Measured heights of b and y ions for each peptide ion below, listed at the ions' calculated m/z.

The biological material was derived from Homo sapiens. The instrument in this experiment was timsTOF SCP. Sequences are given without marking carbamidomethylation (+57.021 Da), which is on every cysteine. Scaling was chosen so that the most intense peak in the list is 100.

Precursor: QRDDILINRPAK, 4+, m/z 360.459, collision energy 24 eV
315.20: 84 (y3)
515.22: 47 (b4)
585.35: 47 (y5)
628.30: 100 (b5)
698.43: 69 (y6)

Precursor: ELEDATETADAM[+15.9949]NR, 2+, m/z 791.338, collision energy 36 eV
243.13: 60 (b2)
436.20: 57 (y3)
487.20: 75 (b4)
507.23: 100 (y4)
558.24: 71 (b5)
622.26: 48 (y5)
659.29: 57 (b6)
693.30: 77 (y6)
788.33: 56 (b7)
794.35: 82 (y7)
923.39: 35 (y8)
1024.44: 57 (y9)

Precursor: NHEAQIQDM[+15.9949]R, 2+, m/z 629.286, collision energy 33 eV
322.15: 33 (y2)
381.15: 68 (b3)
437.18: 74 (y3)
452.19: 67 (b4)
565.24: 66 (y4)
580.25: 37 (b5)
678.32: 35 (y5)
693.33: 90 (b6)
806.38: 53 (y6)
821.39: 60 (b7)
877.42: 70 (y7)
936.42: 41 (b8)
1006.46: 100 (y8)

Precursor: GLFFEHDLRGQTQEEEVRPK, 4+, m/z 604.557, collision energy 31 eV
250.17: 39 (y4²⁺)
314.69: 30 (y5²⁺)
318.18: 31 (b3)
400.27: 31 (y3)
480.23: 19 (b8²⁺)
499.34: 57 (y4)
507.76: 27 (y8²⁺)
558.29: 53 (b9²⁺)
558.29: 27 (y9²⁺)
594.29: 32 (b5)
628.38: 100 (y5)
650.83: 28 (b11²⁺)
650.83: 27 (y11²⁺)
701.35: 28 (b12²⁺)
728.88: 46 (y12²⁺)
731.35: 31 (b6)
757.42: 46 (y6)
765.38: 48 (b13²⁺)
785.42: 33 (y13²⁺)
829.90: 20 (b14²⁺)
842.93: 21 (y14²⁺)
846.38: 13 (b7)
886.46: 41 (y7)
894.42: 27 (b15²⁺)
911.46: 14 (y15²⁺)
958.94: 18 (b16²⁺)
959.46: 24 (b8)
975.99: 38 (y16²⁺)
1014.52: 18 (y8)
1115.57: 30 (y9)

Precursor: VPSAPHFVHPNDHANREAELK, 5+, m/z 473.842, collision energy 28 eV
260.20: 54 (y2)
389.24: 92 (y3)
460.28: 65 (y4)
534.28: 50 (y9²⁺)
591.80: 100 (y10²⁺)
592.30: 62 (b11²⁺)
697.34: 80 (y12²⁺)
745.42: 68 (y6)
859.46: 58 (y7)
888.94: 76 (b16²⁺)
930.50: 86 (y8)
1182.59: 54 (y10)

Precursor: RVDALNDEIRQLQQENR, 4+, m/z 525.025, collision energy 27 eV
256.18: 33 (b2)
335.19: 46 (b6²⁺)
371.20: 58 (b3)
442.24: 58 (b4)
546.26: 62 (y4)
555.32: 75 (b5)
592.83: 76 (y9²⁺)
655.84: 100 (b11²⁺)
657.35: 71 (y10²⁺)
669.37: 38 (b6)
674.32: 34 (y5)
712.39: 60 (b12²⁺)
714.86: 71 (y11²⁺)
784.39: 35 (b7)
913.44: 37 (b8)

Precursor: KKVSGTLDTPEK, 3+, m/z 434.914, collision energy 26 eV
276.16: 5 (y2)
373.21: 100 (y3)
415.24: 65 (b8²⁺)
443.30: 69 (b4)
474.26: 47 (y4)
500.32: 58 (b5)
589.28: 56 (y5)
601.37: 58 (b6)
702.37: 35 (y6)
829.48: 41 (b8)
947.47: 19 (y9)

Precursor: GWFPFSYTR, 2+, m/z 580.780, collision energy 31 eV
244.11: 65 (b2)
276.17: 50 (y2)
391.18: 53 (b3)
439.23: 45 (y3)
526.26: 100 (y4)
673.33: 58 (y5)
770.38: 87 (y6)
917.45: 67 (y7)

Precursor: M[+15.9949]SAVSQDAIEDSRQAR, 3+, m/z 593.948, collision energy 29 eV
306.11: 73 (b3)
309.18: 79 (y5²⁺)
523.27: 79 (y9²⁺)
644.82: 100 (y11²⁺)
688.33: 75 (y12²⁺)
737.87: 64 (y13²⁺)
773.38: 51 (y14²⁺)

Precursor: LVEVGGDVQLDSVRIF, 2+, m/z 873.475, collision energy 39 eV
279.17: 58 (y2)
342.20: 62 (b3)
435.27: 100 (y3)
441.27: 49 (b4)
498.29: 46 (b5)
534.34: 32 (y4)
555.31: 89 (b6)
621.37: 29 (y5)
670.34: 67 (b7)
736.40: 43 (y6)
769.41: 23 (b8)
849.48: 43 (y7)
897.47: 22 (b9)
977.54: 35 (y8)
1010.55: 51 (b10)
1191.64: 43 (y10)
1248.66: 63 (y11)
1305.68: 23 (y12)

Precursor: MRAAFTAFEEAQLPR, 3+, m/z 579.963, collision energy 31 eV
175.12: 5 (y1)
257.16: 27 (y4²⁺)
272.17: 74 (y2)
385.26: 51 (y3)
513.31: 71 (y4)
577.29: 49 (b5)
577.77: 32 (b10²⁺)
584.35: 100 (y5)
677.32: 48 (b12²⁺)
678.34: 47 (b6)
713.39: 74 (y6)
749.38: 40 (b7)
842.44: 36 (y7)
896.44: 28 (b8)
989.51: 22 (y8)
1025.49: 28 (b9)
1154.53: 33 (b10)

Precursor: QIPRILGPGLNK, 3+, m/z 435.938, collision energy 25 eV
431.26: 71 (y4)
528.31: 100 (y5)
532.83: 82 (y10²⁺)
585.34: 64 (y6)
608.39: 53 (b5)
778.49: 53 (b7)